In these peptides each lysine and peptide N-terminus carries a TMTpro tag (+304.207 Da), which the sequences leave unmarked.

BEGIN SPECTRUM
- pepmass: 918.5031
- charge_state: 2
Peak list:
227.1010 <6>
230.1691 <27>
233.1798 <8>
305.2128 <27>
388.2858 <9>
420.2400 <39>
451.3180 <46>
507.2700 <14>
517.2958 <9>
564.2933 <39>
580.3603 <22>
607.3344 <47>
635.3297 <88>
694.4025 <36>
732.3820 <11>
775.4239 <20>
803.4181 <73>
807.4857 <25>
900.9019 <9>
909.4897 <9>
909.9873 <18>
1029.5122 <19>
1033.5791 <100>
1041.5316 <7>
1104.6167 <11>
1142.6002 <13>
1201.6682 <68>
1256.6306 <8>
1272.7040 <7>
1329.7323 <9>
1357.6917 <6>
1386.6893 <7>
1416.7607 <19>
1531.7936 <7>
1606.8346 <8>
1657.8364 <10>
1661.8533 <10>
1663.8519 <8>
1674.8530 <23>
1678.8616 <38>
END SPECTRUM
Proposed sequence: DSGAPAPELNEK
Estimated confidence: 0.99
Modifications: only the fixed ones | Molecular formula: C67[13C]14H132N16[15N]4O27 | Precursor error: -0.3 ppm | Share of listed intensity explained: 82% | Cleavages seen: 10 of 11 | From protein: Transmembrane protein 208 (Tmem208, Q9CR96) | Residues: 149-160 | Observed mass: 1834.992 Da | Termini: one end was not made by the enzyme | Residues whose order the peaks leave open: P7-E8
Fragment assignments: 451.3180 is y1, 580.3603 is y2, 694.4025 is y3, 807.4857 is y4, 1033.5791 is y6, 517.2958 is y6++, 1104.6167 is y7, 1201.6682 is y8, 1272.7040 is y9, 1329.7323 is y10, 1416.7607 is y11, 420.2400 is b1, 507.2700 is b2, 564.2933 is b3, 635.3297 is b4, 732.3820 is b5, 803.4181 is b6, 1029.5122 is b8, 1142.6002 is b9, 1256.6306 is b10, 607.3344 is a4, 775.4239 is a6, 909.4897 is parent-H2O++, 909.9873 is parent-NH3++, 227.1010 is internal PE, 305.2128 is whole tag

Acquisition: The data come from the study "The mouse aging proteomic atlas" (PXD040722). This one is from Mus musculus. Sample details: strain: C57BL/6J; genotype: wild type; mixed in run: ages 6, 15, 24 and 30 months. Proteins were digested with trypsin. The instrument used was Orbitrap Fusion Lumos.